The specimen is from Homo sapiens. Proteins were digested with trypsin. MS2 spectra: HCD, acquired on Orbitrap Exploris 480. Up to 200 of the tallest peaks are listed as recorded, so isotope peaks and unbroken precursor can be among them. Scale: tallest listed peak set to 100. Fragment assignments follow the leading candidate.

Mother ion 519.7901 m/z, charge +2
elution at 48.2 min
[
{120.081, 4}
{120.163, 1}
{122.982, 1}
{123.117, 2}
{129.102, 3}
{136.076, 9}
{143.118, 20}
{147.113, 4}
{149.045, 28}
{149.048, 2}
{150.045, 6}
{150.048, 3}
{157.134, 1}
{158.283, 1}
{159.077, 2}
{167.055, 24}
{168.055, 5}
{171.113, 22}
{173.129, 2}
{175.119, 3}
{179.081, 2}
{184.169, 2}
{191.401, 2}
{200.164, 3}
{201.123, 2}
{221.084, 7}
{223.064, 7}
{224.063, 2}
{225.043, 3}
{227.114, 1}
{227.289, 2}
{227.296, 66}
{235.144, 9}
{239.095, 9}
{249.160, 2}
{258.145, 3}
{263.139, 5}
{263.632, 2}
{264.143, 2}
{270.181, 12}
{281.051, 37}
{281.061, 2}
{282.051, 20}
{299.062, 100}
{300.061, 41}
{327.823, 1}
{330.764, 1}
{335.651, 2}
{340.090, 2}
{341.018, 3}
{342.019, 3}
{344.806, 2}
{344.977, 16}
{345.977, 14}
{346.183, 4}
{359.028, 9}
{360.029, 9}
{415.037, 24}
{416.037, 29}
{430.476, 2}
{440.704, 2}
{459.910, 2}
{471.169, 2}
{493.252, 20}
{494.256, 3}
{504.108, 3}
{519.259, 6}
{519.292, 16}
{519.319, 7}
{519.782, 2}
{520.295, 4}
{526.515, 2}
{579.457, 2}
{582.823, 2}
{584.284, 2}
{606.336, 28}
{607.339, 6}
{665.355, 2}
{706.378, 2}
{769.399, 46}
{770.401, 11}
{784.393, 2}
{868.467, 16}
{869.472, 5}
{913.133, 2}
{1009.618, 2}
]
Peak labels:
175.119	y1
346.183	y3
493.252	y4
606.336	y5
769.399	y6
868.467	y7
171.113	b2
270.181	b3
143.118	a2
120.081	immonium F
136.076	immonium Y
494.256	y4 13C
607.339	y5 13C
770.401	y6 13C
869.472	y7 13C
Possible identities: {"GIVYIFNGR": "99%"}
Precursor mass error: -0.2 ppm
Intensity explained: 26%
Bond coverage: 6 of 8
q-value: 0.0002
Species: Homo sapiens
Observed mass: 1037.566 Da